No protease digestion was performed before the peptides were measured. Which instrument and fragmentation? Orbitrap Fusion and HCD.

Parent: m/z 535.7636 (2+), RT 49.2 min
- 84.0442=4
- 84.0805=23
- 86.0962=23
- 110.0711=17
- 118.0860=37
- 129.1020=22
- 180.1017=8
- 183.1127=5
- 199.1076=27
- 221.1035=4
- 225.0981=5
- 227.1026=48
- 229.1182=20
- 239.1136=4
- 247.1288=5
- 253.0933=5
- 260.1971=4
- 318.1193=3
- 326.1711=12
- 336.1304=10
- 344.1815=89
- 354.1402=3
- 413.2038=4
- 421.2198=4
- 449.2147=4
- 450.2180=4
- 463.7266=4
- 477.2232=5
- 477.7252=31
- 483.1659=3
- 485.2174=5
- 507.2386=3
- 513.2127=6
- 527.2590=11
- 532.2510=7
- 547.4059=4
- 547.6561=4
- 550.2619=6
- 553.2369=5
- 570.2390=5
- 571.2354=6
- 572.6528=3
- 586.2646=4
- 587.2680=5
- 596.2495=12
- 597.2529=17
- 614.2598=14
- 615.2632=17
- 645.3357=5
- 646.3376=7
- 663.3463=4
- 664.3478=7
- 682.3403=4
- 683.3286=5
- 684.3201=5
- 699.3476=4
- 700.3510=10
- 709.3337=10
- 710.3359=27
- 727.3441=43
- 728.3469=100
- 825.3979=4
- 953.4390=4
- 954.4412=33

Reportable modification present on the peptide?
Yes, the following: oxidation on M2.

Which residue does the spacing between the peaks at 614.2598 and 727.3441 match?
The difference is 113.0843, which corresponds to leucine or isoleucine (L/I), residue mass 113.0841.

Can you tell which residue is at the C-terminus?
Valine, i.e. V.

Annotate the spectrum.
- 118.09: y1
- 247.13: y2
- 344.18: y3
- 513.21: b4
- 614.26: b5
- 727.34: b6
- 953.44: b8
- 477.22: b8^2
- 229.12: y2-18
- 326.17: y3-18
- 449.21: b4-64
- 550.26: b5-64
- 596.25: b5-18
- 663.35: b6-64
- 709.33: b6-18
- 485.22: a4
- 586.26: a5
- 699.35: a6
- 336.13: internal-DHT-18
- 354.14: internal-DHT
- 84.04: imm(E-18)
- 86.10: imm(L/I)
- 110.07: imm(H)

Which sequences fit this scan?
LM(+15.99)DHTIPEV - 0.99

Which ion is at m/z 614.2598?
Peak m/z 614.2598 -> b5: the first 5 residues (LMDHT), charge 1+.